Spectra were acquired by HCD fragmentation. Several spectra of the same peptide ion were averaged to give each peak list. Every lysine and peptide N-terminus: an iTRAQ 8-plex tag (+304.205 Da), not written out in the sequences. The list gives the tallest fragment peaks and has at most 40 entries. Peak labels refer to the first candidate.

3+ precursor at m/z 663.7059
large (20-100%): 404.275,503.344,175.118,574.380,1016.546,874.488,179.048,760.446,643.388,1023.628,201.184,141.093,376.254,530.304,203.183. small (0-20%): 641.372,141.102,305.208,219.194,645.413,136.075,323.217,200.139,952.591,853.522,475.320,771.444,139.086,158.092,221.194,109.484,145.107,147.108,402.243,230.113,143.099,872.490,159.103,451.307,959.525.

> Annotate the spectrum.
mz,ion
175.118,y1
402.243,y3
530.304,y4
643.388,y5
771.444,y6
872.490,y7
959.525,y8
1016.546,y9
404.275,b1
503.344,b2
574.380,b3
645.413,b4
760.446,b5
874.488,b6
158.092,y1-NH3
230.113,int. TQ
305.208,whole tag

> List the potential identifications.
VVAADNVGSTQLQNIR
Chance of being right: 0.99
Could also be: nothing close

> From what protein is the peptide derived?
Large ribosomal subunit protein uL10z (RPP0A, O04204), residues 30 to 45 (shared; other genes: 2).

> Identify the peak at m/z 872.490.
The peak at m/z 872.490 is assigned to y7, which represents the last 7 residues (TQLQNIR), charge 1+.